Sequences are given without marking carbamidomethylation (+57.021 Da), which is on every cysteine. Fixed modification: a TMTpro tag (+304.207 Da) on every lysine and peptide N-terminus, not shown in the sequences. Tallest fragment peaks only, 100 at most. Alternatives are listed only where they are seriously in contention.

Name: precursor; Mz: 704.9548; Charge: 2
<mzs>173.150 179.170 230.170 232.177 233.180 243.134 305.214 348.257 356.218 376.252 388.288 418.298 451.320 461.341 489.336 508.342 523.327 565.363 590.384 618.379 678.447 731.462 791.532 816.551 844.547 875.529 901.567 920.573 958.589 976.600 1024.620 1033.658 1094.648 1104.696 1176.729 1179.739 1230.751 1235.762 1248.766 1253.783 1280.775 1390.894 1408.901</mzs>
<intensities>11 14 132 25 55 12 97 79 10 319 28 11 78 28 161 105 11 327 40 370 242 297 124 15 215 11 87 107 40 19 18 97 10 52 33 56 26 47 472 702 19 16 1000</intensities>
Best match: AIEILGGK (99%)
Formula: C52[13C]14H115N11[15N]4O17
Theoretical neutral mass: 1407.8946 Da
Precursor mass error: +0.3 ppm
Cleavages seen: 7 of 7
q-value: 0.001
From protein: Fumarate hydratase, mitochondrial (LOC103055568, A0A9F2RAL6)
Location: 157-164
Residues whose order the peaks leave open: none
Ions assigned: 451.32 [y1] | 508.34 [y2] | 565.36 [y3] | 678.45 [y4] | 791.53 [y5] | 920.57 [y6] | 1033.66 [y7] | 376.25 [b1] | 489.34 [b2] | 618.38 [b3] | 731.46 [b4] | 844.55 [b5] | 901.57 [b6] | 958.59 [b7] | 348.26 [a1] | 461.34 [a2] | 590.38 [a3] | 816.55 [a5] | 1408.90 [precursor] | 243.13 [int(IE)] | 356.22 [int(IEI)] | 305.21 [intact tag]

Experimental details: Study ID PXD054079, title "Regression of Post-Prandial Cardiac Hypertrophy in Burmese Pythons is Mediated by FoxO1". Species sampled: Python bivittatus. Experimental condition: material: heart ventricle tissue; mixed: pooled feeding timepoints (TMT multiplex). Proteins were subjected to digestion with trypsin. The instrument in this experiment was Q Exactive HF-X. These are deconvoluted peaks, so an ion of higher charge, the precursor included, can appear at its 1+ m/z.